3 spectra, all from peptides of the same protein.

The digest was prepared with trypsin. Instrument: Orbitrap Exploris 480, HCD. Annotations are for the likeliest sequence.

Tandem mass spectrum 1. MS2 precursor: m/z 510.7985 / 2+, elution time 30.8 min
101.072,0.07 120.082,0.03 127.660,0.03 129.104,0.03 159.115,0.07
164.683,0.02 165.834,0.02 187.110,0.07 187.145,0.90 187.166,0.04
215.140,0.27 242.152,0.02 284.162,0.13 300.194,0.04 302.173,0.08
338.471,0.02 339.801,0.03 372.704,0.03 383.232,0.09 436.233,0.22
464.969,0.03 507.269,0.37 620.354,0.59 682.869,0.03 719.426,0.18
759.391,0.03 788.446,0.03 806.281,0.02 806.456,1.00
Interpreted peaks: imm F 120.082 | internal-SV-CO 159.115 | internal-SV 187.110 | a2 187.145 | b2 215.140 | internal-LAG 242.152 | b3-H2O 284.162 | internal-LSV 300.194 | b3 302.173 | b4-H2O 383.232 | y4 436.233 | y5 507.269 | y6 620.354 | y7 719.426 | y8-H2O 788.446 | y8 806.456
Possible identities:
1. TLSVLAGFGR	very strong, 99%

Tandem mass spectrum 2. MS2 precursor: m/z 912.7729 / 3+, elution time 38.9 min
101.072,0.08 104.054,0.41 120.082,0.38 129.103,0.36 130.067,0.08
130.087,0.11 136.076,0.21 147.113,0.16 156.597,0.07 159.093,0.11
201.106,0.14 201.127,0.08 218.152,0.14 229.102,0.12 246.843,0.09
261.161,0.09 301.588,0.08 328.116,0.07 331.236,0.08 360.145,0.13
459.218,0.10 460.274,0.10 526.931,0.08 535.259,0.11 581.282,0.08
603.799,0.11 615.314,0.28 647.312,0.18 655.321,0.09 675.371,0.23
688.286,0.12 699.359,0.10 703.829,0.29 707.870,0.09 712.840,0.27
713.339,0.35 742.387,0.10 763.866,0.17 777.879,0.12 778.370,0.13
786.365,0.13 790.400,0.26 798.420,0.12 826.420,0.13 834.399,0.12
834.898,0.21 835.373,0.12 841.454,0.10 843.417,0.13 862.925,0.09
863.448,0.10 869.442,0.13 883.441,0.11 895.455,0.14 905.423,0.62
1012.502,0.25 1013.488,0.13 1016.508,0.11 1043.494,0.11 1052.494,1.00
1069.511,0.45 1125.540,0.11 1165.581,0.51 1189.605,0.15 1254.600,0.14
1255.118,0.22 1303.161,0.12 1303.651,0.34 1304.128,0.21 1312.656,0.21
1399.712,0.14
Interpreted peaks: imm Q 101.072 | imm M 104.054 | imm F 120.082 | y1-H2O 129.103 | y1-NH3 130.087 | y1 147.113 | imm W 159.093 | a2 201.106 | y2-NH3 201.127 | y2 218.152 | b2 229.102 | internal-FL 261.161 | y3 331.236 | b3 360.145 | b4 459.218 | y4 460.274 | b9^2+ 535.259 | b5 615.314 | y6 675.371 | b13-H2O^2+ 703.829 | b13^2+ 712.840 | b13^2+ M+1 713.339 | b14^2+ 786.365 | y7 790.400 | a7 798.420 | b7 826.420 | y15^2+ 834.399 | y15^2+ M+1 834.898 | y16^2+ 862.925 | y8 905.423 | b8 1012.502 | y9 1052.494 | b9 1069.511 | y10 1165.581 | y22^2+ 1254.600 | y23^2+ 1303.161 | y11 1312.656
Possible identities:
1. MPMVRPNWGPGNSFLFDDSQELAK	very strong, 99%

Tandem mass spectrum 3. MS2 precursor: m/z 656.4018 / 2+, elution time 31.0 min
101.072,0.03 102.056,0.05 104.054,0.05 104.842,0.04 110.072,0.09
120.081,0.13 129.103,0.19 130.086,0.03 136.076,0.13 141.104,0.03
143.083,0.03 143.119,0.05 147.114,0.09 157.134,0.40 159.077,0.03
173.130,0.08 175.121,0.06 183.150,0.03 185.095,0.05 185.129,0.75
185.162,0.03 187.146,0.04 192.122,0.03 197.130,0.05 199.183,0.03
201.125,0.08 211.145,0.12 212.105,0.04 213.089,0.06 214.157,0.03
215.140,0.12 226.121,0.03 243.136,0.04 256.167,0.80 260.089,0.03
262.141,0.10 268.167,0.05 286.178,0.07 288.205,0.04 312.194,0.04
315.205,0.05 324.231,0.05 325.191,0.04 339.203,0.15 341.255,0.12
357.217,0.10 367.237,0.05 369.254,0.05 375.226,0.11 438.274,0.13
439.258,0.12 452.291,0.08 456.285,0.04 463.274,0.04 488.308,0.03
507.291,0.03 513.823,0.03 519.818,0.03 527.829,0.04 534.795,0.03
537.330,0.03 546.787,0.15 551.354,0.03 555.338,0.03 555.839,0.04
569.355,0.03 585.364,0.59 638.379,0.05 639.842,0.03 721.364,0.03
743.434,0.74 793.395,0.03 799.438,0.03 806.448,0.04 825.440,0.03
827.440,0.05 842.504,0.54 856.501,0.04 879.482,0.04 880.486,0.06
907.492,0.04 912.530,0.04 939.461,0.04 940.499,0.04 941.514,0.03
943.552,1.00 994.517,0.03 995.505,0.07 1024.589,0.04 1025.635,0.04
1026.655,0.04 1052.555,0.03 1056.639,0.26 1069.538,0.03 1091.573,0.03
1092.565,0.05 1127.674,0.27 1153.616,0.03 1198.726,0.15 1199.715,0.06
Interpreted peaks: y1-H2O 129.103 | y1-NH3 130.086 | internal-AA 143.083 | y1 147.114 | a2 157.134 | internal-SA 159.077 | internal-TV-CO 173.130 | internal-PL-CO 183.150 | b2 185.129 | internal-LT-CO 187.146 | internal-LT-H2O 197.130 | internal-TV 201.125 | internal-PL 211.145 | internal-LT 215.140 | b3 256.167 | y2 262.141 | internal-ALT-H2O 268.167 | internal-ALT 286.178 | internal-PLI 324.231 | a4 341.255 | y3-H2O 357.217 | b4 369.254 | y3 375.226 | internal-PLID 439.258 | b5-H2O 452.291 | y9-H2O^2+ 463.274 | y4 488.308 | y10-H2O^2+ 519.818 | b6-H2O 551.354 | y11-H2O^2+ 555.338 | y11-H2O^2+ M+1 555.839 | y5 585.364 | y7 743.434 | y8 842.504 | y9 943.552 | y10 1056.639 | y11 1127.674
Possible identities:
1. IAALTVSAPLIDK	very strong, 99%

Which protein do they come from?
Outer membrane homotrimeric porin (C3Y92_13650, A0A4P6I2X6, Solidesulfovibrio carbinolicus).

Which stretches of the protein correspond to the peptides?
IAALTVSAPLIDK (162-174), TLSVLAGFGR (175-184), MPMVRPNWGPGNSFLFDDSQELAK (338-361).

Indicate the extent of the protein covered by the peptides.
The covered part amounts to 47 of 488 residues (10%).